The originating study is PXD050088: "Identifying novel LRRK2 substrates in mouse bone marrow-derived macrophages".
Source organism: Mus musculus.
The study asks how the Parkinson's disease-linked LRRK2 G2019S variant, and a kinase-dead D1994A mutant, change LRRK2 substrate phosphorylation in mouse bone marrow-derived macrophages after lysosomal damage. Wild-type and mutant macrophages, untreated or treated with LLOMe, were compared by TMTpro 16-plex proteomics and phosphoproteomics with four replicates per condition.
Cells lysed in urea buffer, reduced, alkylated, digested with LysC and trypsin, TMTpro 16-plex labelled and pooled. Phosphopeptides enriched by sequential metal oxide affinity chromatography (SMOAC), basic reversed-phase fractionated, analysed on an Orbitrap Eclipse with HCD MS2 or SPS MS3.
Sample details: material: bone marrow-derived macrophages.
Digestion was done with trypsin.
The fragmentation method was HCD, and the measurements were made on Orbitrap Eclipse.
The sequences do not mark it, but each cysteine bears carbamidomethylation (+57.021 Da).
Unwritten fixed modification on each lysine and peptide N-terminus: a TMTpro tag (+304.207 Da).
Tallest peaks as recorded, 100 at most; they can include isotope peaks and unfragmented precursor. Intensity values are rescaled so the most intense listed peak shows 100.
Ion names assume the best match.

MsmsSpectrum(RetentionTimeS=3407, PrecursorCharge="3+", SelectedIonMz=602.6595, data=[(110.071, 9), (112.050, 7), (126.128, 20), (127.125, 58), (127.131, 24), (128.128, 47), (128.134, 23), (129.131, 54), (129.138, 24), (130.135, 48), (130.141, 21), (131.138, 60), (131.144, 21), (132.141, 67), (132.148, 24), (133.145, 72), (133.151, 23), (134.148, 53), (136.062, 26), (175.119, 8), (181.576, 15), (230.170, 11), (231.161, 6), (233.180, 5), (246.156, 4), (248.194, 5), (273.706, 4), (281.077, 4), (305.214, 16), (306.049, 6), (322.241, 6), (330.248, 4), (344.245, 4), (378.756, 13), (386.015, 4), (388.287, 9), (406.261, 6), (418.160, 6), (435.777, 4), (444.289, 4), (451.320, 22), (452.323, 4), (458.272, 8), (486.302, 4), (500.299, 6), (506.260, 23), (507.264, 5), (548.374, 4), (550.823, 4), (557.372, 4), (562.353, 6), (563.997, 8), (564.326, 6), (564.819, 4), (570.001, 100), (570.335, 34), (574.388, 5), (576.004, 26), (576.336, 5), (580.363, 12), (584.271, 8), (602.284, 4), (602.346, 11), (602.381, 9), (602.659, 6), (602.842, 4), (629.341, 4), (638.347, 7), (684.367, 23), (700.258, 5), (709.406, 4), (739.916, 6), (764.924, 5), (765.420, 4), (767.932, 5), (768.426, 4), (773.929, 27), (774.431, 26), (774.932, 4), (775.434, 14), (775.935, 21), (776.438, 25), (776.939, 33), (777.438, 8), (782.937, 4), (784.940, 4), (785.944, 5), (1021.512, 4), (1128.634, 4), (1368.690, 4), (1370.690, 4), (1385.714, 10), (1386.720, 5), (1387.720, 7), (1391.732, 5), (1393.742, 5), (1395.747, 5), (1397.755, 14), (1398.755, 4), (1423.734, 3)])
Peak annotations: 451.320 -> y_1, 580.363 -> y_2, 709.406 -> y_3, 231.161 -> b_1++, 344.245 -> b_3++, 562.353 -> y_2-H2O, 1021.512 -> y_6-H3PO4, 557.372 -> b_2-NH3, 378.756 -> b_4-H3PO4++, 435.777 -> b_5-H3PO4++, 500.299 -> b_6-H3PO4++, 1128.634 -> b_7-H3PO4, 564.819 -> b_7-H3PO4++, 629.341 -> b_8-H3PO4++, 570.001 -> precursor-H3PO4+++, 602.659 -> precursor+++, 305.214 -> tag ion, 126.128 -> tag reporter, 127.125 -> tag reporter, 127.131 -> tag reporter, 128.128 -> tag reporter, 128.134 -> tag reporter, 129.131 -> tag reporter, 129.138 -> tag reporter, 130.135 -> tag reporter, 130.141 -> tag reporter, 131.138 -> tag reporter, 131.144 -> tag reporter, 132.141 -> tag reporter, 132.148 -> tag reporter, 133.145 -> tag reporter, 133.151 -> tag reporter, 134.148 -> tag reporter, 452.323 -> y_1 isotope, 570.335 -> precursor-H3PO4+++ isotope
Interpretation: RLLS(ph)NEEEK - 0.99
Mods: phosphorylation on S4
Calculated monoisotopic mass: 1804.9581 Da
Intensity explained: 61%
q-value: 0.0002
Species: Mus musculus
Precursor neutral mass: 1804.957 Da